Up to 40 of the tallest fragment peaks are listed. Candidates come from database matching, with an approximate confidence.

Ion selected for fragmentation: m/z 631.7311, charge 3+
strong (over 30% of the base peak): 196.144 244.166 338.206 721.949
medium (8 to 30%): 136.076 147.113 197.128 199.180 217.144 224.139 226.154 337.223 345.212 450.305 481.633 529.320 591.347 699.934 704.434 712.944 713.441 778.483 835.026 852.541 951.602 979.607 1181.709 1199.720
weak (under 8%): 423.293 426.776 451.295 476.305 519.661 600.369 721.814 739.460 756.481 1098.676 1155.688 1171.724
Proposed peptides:
* [-17.0265]-QILLPFRKPLIVFTPK, firm
PTMs: cyclisation to pyroglutamate on the N-terminus
Theoretical neutral mass: 1892.1652 Da
Precursor mass error: +3.3 ppm
Cleavages seen: 9 of 15
Precursor neutral mass: 1892.171 Da
Matched peaks:
147.113: y1
197.128: a2
226.154: y2-H2O
244.166: y2
338.206: b3
345.212: y3
423.293: a4
451.295: b4
529.320: internal PFRK
591.347: y5
704.434: y6
712.944: y12-H2O++
713.441: y12-NH3++
721.949: y12++
739.460: internal PFRKPL
778.483: y13++
835.026: y14++
979.607: b8
1171.724: b10-H2O

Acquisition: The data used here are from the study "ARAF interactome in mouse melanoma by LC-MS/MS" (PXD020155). The material is from Mus musculus. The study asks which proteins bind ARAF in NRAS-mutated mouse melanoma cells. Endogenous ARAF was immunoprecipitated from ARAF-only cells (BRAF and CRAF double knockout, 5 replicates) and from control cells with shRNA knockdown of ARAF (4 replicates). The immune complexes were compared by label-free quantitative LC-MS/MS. The sample: strain: NRAS-mutated mouse melanoma cells; material: cultured melanoma cells; medium: HAM F-12 with 10% fetal bovine serum; extract: anti-ARAF immunoprecipitation, on-bead tryptic digest. The digest was prepared with trypsin. Data were collected with HCD fragmentation on Q Exactive HF-X.